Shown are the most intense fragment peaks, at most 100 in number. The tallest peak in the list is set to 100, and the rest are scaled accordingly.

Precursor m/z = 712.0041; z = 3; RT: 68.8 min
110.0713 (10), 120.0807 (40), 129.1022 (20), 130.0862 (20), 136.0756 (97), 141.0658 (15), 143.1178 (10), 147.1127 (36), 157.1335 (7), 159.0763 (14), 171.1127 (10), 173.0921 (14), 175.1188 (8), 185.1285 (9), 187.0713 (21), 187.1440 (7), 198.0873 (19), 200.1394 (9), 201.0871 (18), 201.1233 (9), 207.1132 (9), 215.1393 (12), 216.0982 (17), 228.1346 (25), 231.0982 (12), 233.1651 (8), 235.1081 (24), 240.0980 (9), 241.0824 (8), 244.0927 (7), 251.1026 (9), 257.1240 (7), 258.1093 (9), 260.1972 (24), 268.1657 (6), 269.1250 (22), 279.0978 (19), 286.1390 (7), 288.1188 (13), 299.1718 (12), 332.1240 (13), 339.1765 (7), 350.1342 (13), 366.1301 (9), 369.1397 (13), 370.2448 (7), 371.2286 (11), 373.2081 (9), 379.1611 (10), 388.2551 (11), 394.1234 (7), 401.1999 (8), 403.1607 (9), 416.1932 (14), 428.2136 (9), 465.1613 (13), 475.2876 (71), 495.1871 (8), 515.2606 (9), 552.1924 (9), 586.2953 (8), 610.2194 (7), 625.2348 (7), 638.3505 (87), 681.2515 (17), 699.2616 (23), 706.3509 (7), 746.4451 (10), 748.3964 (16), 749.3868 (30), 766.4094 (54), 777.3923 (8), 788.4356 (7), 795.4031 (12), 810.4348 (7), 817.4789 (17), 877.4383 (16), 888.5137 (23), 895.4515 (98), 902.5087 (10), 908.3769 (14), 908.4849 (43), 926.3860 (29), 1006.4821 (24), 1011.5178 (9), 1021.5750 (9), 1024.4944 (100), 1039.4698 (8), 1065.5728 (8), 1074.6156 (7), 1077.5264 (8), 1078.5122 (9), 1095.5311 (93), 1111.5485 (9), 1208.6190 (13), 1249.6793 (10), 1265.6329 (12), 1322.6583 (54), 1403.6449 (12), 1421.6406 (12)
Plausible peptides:
1. ADYDSFIGGLAEEQYSQIK [0.99]
PTMs: none
Monoisotopic mass: 2132.9902 Da
Intensity explained: 74%
Cleavages seen: 17 of 18
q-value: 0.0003
Precursor neutral mass: 2132.990 Da
Peak annotations:
1024.4944  y8
895.4515  y7
136.0756  Y immonium
1095.5311  y9
638.3505  y5
475.2876  y4
1322.6583  y12
766.4094  y6
120.0807  F immonium
147.1127  y1
749.3868  y6-NH3
926.3860  b9
228.1346  int(IGG)
260.1972  y2
1006.4821  y8-H2O
235.1081  int(SF)
699.2616  b6
187.0713  b2
129.1022  y1-H2O
130.0862  y1-NH3
198.0873  int(SQ-H2O)
279.0978  int(DY)
201.0871  int(AE)
681.2515  b6-H2O
216.0982  int(SQ)
748.3964  y6-H2O
877.4383  y7-H2O
173.0921  int(AE-CO)
159.0763  a2
908.3769  b9-H2O
332.1240  b3-H2O
465.1613  b4
350.1342  b3
1208.6190  y10
299.1718  int(GGLA)
1265.6329  y11
388.2551  y3
371.2286  y3-NH3
143.1178  int(IG-CO)
379.1611  int(QYS)
171.1127  int(IG)
185.1285  int(LA)
1078.5122  y9-NH3
258.1093  int(EQ)
366.1301  int(YDS)
251.1026  int(YS)
240.0980  int(EQ-H2O)
207.1132  int(SF-CO)
552.1924  b5
1077.5264  y9-H2O
1039.4698  b10
157.1335  int(LA-CO)
370.2448  y3-H2O
394.1234  int(DYD)

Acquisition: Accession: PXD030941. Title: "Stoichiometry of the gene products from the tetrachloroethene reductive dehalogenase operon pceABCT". Peptides were produced with trypsin as the protease. Acquisition instrument: Orbitrap Exploris 480.